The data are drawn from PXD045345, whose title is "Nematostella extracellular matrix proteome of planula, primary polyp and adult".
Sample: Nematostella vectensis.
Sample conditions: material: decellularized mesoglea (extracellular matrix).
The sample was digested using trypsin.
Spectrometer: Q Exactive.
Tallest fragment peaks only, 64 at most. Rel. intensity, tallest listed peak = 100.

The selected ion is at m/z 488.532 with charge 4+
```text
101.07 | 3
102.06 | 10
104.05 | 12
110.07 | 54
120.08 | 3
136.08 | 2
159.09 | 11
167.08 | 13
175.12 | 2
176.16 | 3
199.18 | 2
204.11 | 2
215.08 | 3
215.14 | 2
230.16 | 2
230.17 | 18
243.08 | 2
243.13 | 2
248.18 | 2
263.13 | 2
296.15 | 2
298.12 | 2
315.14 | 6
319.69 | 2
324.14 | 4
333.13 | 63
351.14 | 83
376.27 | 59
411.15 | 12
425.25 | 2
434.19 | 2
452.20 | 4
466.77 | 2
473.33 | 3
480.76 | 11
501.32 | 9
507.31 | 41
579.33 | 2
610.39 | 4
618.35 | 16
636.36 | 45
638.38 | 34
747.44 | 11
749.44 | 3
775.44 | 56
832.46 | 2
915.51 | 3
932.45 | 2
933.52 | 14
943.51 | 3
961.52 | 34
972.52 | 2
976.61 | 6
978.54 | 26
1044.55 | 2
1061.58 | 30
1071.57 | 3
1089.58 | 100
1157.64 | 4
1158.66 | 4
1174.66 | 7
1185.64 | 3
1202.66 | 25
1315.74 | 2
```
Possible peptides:
1) (tmt)-ASIHHWQLIEMK(tmt) 99%
Modified residues: a TMT 6/10/11-plex tag on the N-terminus and a TMT 6/10/11-plex tag on K12
Molecular formula: C84[13C]8H145N21[15N]2O21S
Calculated monoisotopic mass: 1950.0915 Da
Bonds covered: 9 of 11
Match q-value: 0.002
From protein: Golgi apparatus protein 1 (NEMVEDRAFT_v1g81294, A7RHA9)
Protein positions: 628-639
Organism: Nematostella vectensis
Precursor neutral mass: 1950.099 Da
Order taken from the database: A1-I3
Peaks accounted for: y1 (376.27); y2 (507.31); y3 (636.36); y4 (749.44); b3 (501.32); b4 (638.38); b4++ (319.69); b5 (775.44); b6 (961.52); b7 (1089.58); b8 (1202.66); b9 (1315.74); y3-H2O (618.35); y7-H2O (1158.66); b6-H2O (943.51); b7-H2O (1071.57); b8-NH3 (1185.64); a3 (473.33); a4 (610.39); a5 (747.44); a6 (933.52); a7 (1061.58); a8 (1174.66); int IE-CO (215.14); int IE (243.13); int HW-CO (296.15); int WQ (315.14); int HW (324.14); int HWQ (452.20); imm Q (101.07); imm E (102.06); imm M (104.05); imm H (110.07); imm W (159.09); cleaved tag (230.17)